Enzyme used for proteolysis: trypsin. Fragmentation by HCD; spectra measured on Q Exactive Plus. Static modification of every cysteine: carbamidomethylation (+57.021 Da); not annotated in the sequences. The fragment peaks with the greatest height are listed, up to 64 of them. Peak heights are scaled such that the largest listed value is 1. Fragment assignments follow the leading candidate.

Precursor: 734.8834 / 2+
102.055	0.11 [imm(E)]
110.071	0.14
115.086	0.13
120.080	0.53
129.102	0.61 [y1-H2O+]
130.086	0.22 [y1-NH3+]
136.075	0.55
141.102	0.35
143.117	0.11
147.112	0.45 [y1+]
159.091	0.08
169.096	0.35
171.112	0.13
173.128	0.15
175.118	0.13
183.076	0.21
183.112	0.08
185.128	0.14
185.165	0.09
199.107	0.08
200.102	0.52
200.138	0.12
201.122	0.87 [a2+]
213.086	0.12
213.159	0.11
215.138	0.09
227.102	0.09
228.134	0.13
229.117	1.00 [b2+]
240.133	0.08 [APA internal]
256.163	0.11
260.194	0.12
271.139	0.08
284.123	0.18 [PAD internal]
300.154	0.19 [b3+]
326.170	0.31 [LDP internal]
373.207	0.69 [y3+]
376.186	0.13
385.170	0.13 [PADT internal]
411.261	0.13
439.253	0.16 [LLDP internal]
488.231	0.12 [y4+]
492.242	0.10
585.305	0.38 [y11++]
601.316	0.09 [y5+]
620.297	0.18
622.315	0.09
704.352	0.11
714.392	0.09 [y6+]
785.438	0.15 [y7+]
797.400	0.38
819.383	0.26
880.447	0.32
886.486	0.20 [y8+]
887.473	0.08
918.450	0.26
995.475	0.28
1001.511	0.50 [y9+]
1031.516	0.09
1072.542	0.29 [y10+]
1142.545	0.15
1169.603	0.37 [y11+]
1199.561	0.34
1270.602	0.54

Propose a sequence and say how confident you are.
{"DLAPADTALLDPEK": "99%"}

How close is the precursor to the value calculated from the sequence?
The m/z calculates to 734.8801, so the error is +4.5 ppm.

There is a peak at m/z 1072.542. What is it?
Peak m/z 1072.542 -> y10+: the last 10 residues (ADTALLDPEK), charge 1+.

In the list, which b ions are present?
b2 and b3.

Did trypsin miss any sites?
No site was missed.